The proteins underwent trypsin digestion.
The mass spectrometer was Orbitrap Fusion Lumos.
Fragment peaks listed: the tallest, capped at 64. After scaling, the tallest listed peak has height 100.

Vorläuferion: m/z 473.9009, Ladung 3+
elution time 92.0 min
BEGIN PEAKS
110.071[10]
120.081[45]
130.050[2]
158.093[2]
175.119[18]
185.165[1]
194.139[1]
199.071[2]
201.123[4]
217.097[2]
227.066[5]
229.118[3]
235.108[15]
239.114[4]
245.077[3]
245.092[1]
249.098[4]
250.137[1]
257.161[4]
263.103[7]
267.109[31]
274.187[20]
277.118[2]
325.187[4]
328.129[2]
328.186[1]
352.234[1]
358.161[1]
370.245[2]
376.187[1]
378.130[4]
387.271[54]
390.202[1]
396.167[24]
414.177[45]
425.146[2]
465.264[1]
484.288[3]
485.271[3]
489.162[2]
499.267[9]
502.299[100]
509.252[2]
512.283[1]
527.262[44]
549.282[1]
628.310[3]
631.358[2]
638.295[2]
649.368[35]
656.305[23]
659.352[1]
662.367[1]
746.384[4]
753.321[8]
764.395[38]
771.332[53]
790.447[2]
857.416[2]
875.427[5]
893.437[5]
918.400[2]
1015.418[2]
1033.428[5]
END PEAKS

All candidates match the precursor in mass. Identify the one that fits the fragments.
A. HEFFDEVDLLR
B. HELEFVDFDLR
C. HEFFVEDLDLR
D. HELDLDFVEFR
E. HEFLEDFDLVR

The answer is E, HEFLEDFDLVR. Number of matched b and y ions: 3 for A, 4 for B, 3 for C, 2 for D and 16 for E.

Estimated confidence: firm, 99%
What each peak is:
imm. H	110.071
imm. F	120.081
y1-17	158.093
y1	175.119
y3^2+	194.139
int(DL-28)	201.123
int(ED-18)	227.066
int(DL)	229.118
int(DF-28)	235.108
a2	239.114
int(ED)	245.077
b2-18	249.098
y2-17	257.161
int(DF)	263.103
b2	267.109
y2	274.187
int(EF)	277.118
y5^2+	325.187
int(DLV)	328.186
int(LED)	358.161
y3-17	370.245
int(FDL)	376.187
int(DFD)	378.130
y3	387.271
int(EFL)	390.202
b3-18	396.167
b3	414.177
y4-18	484.288
y4-17	485.271
a4	499.267
y4	502.299
b4-18	509.252
b4	527.262
a5	628.310
y5-18	631.358
b5-18	638.295
y5	649.368
b5	656.305
y6-18	746.384
b6-18	753.321
y6	764.395
b6	771.332
y7-18	875.427
y7	893.437
b7	918.400
b8-18	1015.418
b8	1033.428